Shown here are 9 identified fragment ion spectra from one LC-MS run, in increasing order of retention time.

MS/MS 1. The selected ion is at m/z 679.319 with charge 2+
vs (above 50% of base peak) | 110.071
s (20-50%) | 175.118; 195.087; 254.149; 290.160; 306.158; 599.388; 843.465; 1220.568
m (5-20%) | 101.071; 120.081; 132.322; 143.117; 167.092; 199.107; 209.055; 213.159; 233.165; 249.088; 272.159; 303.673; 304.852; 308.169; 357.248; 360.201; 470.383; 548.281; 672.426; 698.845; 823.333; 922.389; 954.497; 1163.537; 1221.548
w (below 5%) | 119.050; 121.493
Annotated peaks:
mz,ion
175.118,y1
306.158,y2
548.281,y4
823.333,y6
922.389,y7
1163.537,y9
1220.568,y10
195.087,b2
308.169,b3
290.160,b3-H2O
167.092,a2
101.071,Imm-Q
110.071,Imm-H
Top candidate: HGLQVC(cam)DIEMR
Assignment confidence: 0.99
Backbone bonds with an ion: 8 of 10

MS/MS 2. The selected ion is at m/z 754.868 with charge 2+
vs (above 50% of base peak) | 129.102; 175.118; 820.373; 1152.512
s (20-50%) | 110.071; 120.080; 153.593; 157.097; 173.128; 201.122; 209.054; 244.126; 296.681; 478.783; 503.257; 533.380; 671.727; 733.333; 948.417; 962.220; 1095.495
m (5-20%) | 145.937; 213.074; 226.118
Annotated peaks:
mz,ion
175.118,y1
503.257,y5
733.333,y7
820.373,y8
948.417,y9
1095.495,y10
1152.512,y11
157.097,b2
244.126,b3
226.118,b3-H2O
129.102,a2
173.128,int SL-CO
201.122,int SL
120.080,Imm-F
Top candidate: GVSLGFQSTEGEAAR
Assignment confidence: 0.99
Backbone bonds with an ion: 9 of 14

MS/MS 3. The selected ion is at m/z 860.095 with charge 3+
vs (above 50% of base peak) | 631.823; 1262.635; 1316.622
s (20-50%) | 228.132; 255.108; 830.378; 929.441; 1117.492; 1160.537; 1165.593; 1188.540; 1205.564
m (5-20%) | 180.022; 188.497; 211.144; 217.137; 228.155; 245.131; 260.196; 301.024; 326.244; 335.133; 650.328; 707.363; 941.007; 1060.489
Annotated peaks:
mz,ion
260.196,y2
1165.593,y10
1262.635,y11
631.823,y11++
830.378,b7
929.441,b8
1060.489,b9
1117.492,b10
1188.540,b11
1316.622,b12
707.363,b13++
255.108,b2-NH3
211.144,int PI
228.132,int IN
Top candidate: DRPAFNEVMGAKPPINYDAMTLK
Assignment confidence: 0.90
Backbone bonds with an ion: 8 of 22

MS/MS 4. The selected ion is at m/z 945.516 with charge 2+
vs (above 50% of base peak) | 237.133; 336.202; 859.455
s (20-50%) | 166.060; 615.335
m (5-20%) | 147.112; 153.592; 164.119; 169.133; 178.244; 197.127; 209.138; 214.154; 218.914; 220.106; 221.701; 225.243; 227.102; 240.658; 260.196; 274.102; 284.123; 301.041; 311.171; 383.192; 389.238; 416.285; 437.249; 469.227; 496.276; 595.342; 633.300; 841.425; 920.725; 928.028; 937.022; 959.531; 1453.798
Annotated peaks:
mz,ion
147.112,y1
389.238,y3
615.335,y5
859.455,y7
1453.798,y13
237.133,b2
336.202,b3
437.249,b4
209.138,a2
169.133,int VP-CO
197.127,int VP
227.102,int PE
284.123,int PGE
383.192,int PGEV
469.227,int PELE
496.276,int PGEVL
595.342,int PGEVLV
Top candidate: VHVTPGEVLVPFPELEK
Assignment confidence: 0.90
Backbone bonds with an ion: 7 of 16

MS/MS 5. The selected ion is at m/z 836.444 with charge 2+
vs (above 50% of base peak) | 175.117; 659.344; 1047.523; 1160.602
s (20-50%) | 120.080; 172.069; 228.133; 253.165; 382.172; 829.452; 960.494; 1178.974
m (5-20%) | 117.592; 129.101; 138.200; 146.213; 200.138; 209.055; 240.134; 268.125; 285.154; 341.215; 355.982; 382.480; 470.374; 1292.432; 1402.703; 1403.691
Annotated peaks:
mz,ion
175.117,y1
659.344,y7
829.452,y9
960.494,y10
1047.523,y11
1160.602,y12
172.069,b2
285.154,b3
268.125,b3-NH3
382.172,b4-NH3
200.138,int NL-CO
228.133,int NL
341.215,int LNL
Top candidate: GNLNLLSMGLPSAAASR
Assignment confidence: 0.99
Backbone bonds with an ion: 8 of 16

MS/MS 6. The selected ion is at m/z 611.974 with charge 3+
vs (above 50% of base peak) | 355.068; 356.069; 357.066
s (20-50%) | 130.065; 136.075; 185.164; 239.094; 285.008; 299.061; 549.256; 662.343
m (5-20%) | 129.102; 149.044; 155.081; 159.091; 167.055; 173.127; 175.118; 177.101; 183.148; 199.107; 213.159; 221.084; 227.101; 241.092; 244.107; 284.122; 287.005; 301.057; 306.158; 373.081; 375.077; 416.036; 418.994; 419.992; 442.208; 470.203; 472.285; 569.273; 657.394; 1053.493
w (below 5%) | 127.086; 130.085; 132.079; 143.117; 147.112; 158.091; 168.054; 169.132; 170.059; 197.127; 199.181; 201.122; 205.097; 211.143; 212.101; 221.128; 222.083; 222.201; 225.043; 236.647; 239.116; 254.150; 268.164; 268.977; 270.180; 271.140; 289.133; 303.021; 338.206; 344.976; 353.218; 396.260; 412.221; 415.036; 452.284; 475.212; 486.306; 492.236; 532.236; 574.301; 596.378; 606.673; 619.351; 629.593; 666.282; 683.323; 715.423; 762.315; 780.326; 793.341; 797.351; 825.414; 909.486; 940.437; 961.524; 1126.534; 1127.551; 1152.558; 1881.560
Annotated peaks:
mz,ion
175.118,y1
306.158,y2
492.236,y3
549.256,y4
662.343,y5
825.414,y6
1053.493,y8
1152.558,y9
213.159,b2
158.091,y1-NH3
289.133,y2-NH3
475.212,y3-NH3
532.236,y4-NH3
185.164,a2
284.122,int PEG
470.203,int PEGW
569.273,int PEGWV
136.075,Imm-Y
159.091,Imm-W
Top candidate: VIPEGWVNNYLGWMR
Assignment confidence: 0.99
Backbone bonds with an ion: 9 of 14

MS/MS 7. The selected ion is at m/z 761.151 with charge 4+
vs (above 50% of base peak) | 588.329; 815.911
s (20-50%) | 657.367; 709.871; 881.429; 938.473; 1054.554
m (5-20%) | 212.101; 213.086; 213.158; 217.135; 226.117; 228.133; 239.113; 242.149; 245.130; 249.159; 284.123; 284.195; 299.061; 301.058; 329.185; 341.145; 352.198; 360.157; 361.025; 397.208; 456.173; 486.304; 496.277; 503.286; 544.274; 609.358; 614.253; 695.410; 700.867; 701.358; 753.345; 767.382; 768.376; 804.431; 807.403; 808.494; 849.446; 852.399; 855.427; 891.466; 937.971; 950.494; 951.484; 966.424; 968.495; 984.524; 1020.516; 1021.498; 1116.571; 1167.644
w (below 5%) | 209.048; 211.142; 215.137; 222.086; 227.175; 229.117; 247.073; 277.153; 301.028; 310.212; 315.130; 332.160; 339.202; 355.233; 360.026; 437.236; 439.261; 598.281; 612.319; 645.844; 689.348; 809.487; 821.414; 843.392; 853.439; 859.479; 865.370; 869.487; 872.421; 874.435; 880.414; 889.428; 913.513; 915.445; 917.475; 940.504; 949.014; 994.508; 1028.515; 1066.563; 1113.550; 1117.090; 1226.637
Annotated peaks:
mz,ion
588.329,y10++
645.844,y11++
709.871,y12++
767.382,y13++
815.911,y14++
544.274,y14+++
881.429,y15++
937.971,y16++
994.508,y17++
695.410,b7
808.494,b8
1054.554,b10
1167.644,b11
859.479,y7-NH3
700.867,y12-H2O++
701.358,y12-NH3++
807.403,y14-NH3++
872.421,y15-H2O++
339.202,b7-H2O++
213.086,int PD
213.158,int LV
215.137,int TL
217.135,int IM-CO
227.175,int IL
229.117,int DL
245.130,int IM
247.073,int MD
284.123,int PAD
332.160,int SIM
341.145,int PDQ
360.157,int IMD
397.208,int PADL
456.173,int PDQD
496.277,int PADLV
609.358,int PADLVI
938.473,y16++ isotope
Top candidate: AKPADLVIMDILMPDQDGLESIMTLRR
Assignment confidence: 0.90
Backbone bonds with an ion: 10 of 26

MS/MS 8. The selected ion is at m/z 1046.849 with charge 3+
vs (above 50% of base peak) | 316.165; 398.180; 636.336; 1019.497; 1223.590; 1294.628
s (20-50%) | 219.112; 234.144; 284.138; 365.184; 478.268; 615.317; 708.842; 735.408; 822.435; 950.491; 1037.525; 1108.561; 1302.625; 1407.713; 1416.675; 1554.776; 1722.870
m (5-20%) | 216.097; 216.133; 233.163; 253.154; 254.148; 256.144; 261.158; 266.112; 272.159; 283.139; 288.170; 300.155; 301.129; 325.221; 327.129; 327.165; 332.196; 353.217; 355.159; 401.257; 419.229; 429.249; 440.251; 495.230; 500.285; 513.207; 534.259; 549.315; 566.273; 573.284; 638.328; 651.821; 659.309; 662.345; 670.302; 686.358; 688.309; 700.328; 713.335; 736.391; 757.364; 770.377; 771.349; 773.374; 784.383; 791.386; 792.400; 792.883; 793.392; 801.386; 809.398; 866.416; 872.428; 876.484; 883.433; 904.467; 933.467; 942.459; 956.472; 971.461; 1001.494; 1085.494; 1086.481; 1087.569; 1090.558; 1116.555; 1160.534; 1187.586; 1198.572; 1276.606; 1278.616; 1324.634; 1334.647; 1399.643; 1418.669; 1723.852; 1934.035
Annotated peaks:
mz,ion
234.144,y2
365.184,y3
478.268,y4
636.336,y6
735.408,y7
822.435,y8
950.491,y9
1037.525,y10
1108.561,y11
1223.590,y12
1294.628,y13
1407.713,y14
1554.776,y15
1722.870,y17
219.112,b2
332.196,b3
419.229,b4
534.259,b5
662.345,b6
791.386,b7
904.467,b8
1019.497,b9
1116.555,b10
1302.625,b11
651.821,b11++
1416.675,b12
708.842,b12++
757.364,b13++
792.883,b14++
866.416,b15++
216.133,y2-H2O
933.467,y9-NH3
1090.558,y11-H2O
1276.606,y13-H2O
773.374,b7-H2O
1001.494,b9-H2O
1399.643,b12-NH3
700.328,b12-NH3++
876.484,a8
216.097,int SQ
233.163,int FL-CO
254.148,int ALS-H2O
256.144,int PW-CO
261.158,int FL
272.159,int ALS
283.139,int NPA
284.138,int PW
300.155,int LAD
301.129,int WN
316.165,int PAF
398.180,int PWN
429.249,int PAFL
495.230,int PWNP
500.285,int PAFLA
513.207,int DPWN
566.273,int PWNPA
713.335,int PWNPAF
Top candidate: FALSDKELDPWNPAFLADASQSVSALMSK
Assignment confidence: 0.99
Backbone bonds with an ion: 25 of 28

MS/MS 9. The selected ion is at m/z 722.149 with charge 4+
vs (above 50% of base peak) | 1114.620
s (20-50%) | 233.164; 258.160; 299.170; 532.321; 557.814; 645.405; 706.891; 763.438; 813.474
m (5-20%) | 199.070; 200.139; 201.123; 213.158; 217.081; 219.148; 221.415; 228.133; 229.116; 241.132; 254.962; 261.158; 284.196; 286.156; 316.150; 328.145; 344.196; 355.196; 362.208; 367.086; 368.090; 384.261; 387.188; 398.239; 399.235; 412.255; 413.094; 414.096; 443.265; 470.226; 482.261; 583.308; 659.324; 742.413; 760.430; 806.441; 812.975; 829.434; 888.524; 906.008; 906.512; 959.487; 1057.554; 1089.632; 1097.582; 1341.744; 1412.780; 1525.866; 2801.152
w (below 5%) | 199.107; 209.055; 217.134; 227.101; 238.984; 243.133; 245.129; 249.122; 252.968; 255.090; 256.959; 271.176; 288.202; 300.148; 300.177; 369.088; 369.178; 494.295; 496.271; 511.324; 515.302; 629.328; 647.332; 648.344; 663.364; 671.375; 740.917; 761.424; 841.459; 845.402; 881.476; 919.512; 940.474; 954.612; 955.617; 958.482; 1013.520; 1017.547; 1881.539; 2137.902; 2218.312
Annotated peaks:
mz,ion
288.202,y2
645.405,y5
888.524,y7
1114.620,y9
557.814,y9++
1341.744,y11
671.375,y11++
1412.780,y12
706.891,y12++
1525.866,y13
763.438,y13++
812.975,y14++
906.008,y15++
261.158,b2
362.208,b3
647.332,b6
760.430,b7
271.176,y2-NH3
515.302,y4-NH3
1097.582,y9-NH3
344.196,b3-H2O
443.265,b4-H2O
629.328,b6-H2O
742.413,b7-H2O
829.434,b8-H2O
958.482,b9-H2O
1057.554,b10-H2O
233.164,a2
199.070,int SE-H2O
199.107,int PE-CO
200.139,int NI-CO
201.123,int TV
213.158,int VI
217.081,int SE
217.134,int PF-CO
227.101,int PE
228.133,int NI
229.116,int DL
245.129,int PF
249.122,int FT
258.160,int VW-CO
284.196,int VIA
286.156,int VW
299.170,int IAN
316.150,int DLS
355.196,int PEK
387.188,int TVAD
398.239,int VIAN
399.235,int WVI
412.255,int IANI
470.226,int PEKD
583.308,int PEKDI
813.474,y14++ isotope
906.512,y15++ isotope
Top candidate: LFTVADLSEVWVIANIPEKDIPFIR
Assignment confidence: 0.99
Backbone bonds with an ion: 13 of 24

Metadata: Material from Nitrospira moscoviensis was analysed. Experimental condition: run type: fraction series; strain: M-1; genome: NZ_CP011801.1; material: cells; medium: NOB mineral salts medium with nitrite; setting: membrane bioreactor, steady state; extract: soluble protein fraction, high pH reversed-phase fractionated; fraction: high pH fraction 8. Peptides were produced with trypsin as the protease. The instrument was Q Exactive.